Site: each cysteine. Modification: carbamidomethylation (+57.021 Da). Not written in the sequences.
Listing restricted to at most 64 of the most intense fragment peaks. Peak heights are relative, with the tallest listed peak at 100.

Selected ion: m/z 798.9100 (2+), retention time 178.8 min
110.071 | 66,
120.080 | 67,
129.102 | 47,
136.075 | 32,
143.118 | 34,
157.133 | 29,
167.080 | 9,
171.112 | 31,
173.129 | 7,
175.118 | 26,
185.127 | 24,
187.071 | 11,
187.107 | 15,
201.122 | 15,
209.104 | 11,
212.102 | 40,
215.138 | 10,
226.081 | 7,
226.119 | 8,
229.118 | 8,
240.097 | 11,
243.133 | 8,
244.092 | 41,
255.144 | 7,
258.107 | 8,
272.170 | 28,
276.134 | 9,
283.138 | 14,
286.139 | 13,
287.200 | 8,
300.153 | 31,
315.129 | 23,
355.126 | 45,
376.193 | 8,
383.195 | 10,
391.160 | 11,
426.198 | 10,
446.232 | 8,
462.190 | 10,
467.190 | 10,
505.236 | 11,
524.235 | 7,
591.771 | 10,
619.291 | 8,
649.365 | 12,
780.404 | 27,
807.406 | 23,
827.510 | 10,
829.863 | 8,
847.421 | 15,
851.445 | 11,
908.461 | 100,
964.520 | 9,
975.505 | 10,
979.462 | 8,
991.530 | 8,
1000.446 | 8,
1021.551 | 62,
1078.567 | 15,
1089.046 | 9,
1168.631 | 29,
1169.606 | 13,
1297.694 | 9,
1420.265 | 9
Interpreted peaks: 175.118 y1+ +R, 272.170 y2+ +P, 649.365 y5+ +YTL, 780.404 y6+ +M, 851.445 y7+ +A, 908.461 y8+ +G, 1021.551 y9+ +L, 1168.631 y10+ +F, 185.127 b2+ +IA, 300.153 b3+ +D, 255.144 y2-NH3+, 157.133 a2+, 315.129 int(ADQ), 391.160 int(DQF), 467.190 int(AMYT), 120.080 imm(F), 136.075 imm(Y)
Candidate peptides:
  IADQFLGAMYTLPR picked at isotope +1 (prob. 55%)
  IADQ[Deamidated]FLGAMYTLPR (prob. 35%)
Either deamidation, or the instrument picked a heavier isotope.
Protein: Lysine-specific histone demethylase 1A (KDM1A, O60341); Organism: Homo sapiens

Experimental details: The sample under study is from Homo sapiens. Recorded for this sample: material: colon mucosa biopsy (sigmoid); clinical group: ulcerative colitis (non-inflamed tissue); method: nanoLC C18, Q Exactive Plus, positive DDA, label-free. Proteolysis was carried out with trypsin. The method of fragmentation was HCD.